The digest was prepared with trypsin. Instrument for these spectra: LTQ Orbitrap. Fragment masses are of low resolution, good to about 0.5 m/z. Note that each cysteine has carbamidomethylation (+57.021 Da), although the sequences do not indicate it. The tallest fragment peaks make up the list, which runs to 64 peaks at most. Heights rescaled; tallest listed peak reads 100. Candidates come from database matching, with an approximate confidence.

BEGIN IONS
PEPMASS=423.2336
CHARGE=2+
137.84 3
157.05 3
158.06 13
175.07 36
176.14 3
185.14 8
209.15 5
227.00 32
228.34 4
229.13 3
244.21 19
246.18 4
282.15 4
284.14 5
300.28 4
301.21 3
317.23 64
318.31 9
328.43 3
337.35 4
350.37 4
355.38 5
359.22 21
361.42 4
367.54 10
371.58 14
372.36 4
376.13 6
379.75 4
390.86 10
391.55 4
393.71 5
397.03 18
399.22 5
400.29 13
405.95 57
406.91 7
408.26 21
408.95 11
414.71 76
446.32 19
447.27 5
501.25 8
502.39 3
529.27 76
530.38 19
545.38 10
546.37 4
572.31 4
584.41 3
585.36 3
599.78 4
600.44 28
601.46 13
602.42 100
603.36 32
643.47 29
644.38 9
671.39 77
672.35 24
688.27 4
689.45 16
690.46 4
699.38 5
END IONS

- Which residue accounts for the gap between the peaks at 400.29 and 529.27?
  The difference is 128.98, which corresponds to glutamate (E), residue mass 129.04.

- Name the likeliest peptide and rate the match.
    SRGVEAAR (confidence 90%)

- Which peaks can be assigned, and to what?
  158.06 y1-NH3, 175.07 y1, 244.21 b2, 246.18 y2, 284.14 b3-NH3, 300.28 y3-NH3, 317.23 y3, 379.75 y7 2+, 400.29 b4, 414.71 precursor-H2O 2+, 446.32 y4, 447.27 y4 isotope, 529.27 b5, 530.38 b5 isotope, 545.38 y5, 546.37 y5 isotope, 584.41 y6-H2O, 600.44 b6, 601.46 b6 isotope, 602.42 y6, 603.36 y6 isotope, 671.39 b7, 672.35 b7 isotope